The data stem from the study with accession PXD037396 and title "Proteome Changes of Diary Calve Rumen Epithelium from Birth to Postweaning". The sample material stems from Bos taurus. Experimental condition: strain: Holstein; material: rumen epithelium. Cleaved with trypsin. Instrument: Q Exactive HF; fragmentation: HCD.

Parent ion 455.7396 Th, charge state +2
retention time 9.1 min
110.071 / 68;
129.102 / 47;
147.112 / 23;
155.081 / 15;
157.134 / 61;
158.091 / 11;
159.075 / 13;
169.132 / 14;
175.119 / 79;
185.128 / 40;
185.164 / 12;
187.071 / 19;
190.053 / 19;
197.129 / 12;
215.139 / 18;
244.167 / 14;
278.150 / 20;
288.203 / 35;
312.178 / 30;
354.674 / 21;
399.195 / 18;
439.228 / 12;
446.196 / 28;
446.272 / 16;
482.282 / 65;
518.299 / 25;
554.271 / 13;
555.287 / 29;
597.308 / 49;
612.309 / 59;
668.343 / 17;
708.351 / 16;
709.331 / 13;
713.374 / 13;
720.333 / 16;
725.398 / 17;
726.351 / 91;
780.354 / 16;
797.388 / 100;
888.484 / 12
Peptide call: LAEDGHLR
Confidence in the match: confident
Alternative assignments: -
Elemental formula: C38H63N13O13
Calculated monoisotopic mass: 909.4668 Da
Error: -2.4 ppm
Explained intensity: 56%
From protein: Sad1 and UNC84 domain containing 1 (SUN1, A0AAA9TPL0)
Location: 281-288
Precursor neutral mass: 909.465 Da
Identified fragments:
110.071 / 68 imm H;
129.102 / 47 none;
147.112 / 23 none;
155.081 / 15 none;
157.134 / 61 a2;
158.091 / 11 y1-NH3;
159.075 / 13 none;
169.132 / 14 none;
175.119 / 79 y1;
185.128 / 40 b2;
185.164 / 12 none;
187.071 / 19 none;
190.053 / 19 none;
197.129 / 12 none;
215.139 / 18 none;
244.167 / 14 none;
278.150 / 20 none;
288.203 / 35 y2;
312.178 / 30 none;
354.674 / 21 y6-H2O²⁺;
399.195 / 18 y7²⁺;
439.228 / 12 none;
446.196 / 28 none;
446.272 / 16 none;
482.282 / 65 y4;
518.299 / 25 none;
554.271 / 13 none;
555.287 / 29 none;
597.308 / 49 y5;
612.309 / 59 none;
668.343 / 17 none;
708.351 / 16 none;
709.331 / 13 y6-NH3;
713.374 / 13 none;
720.333 / 16 none;
725.398 / 17 none;
726.351 / 91 y6;
780.354 / 16 y7-NH3;
797.388 / 100 y7;
888.484 / 12 none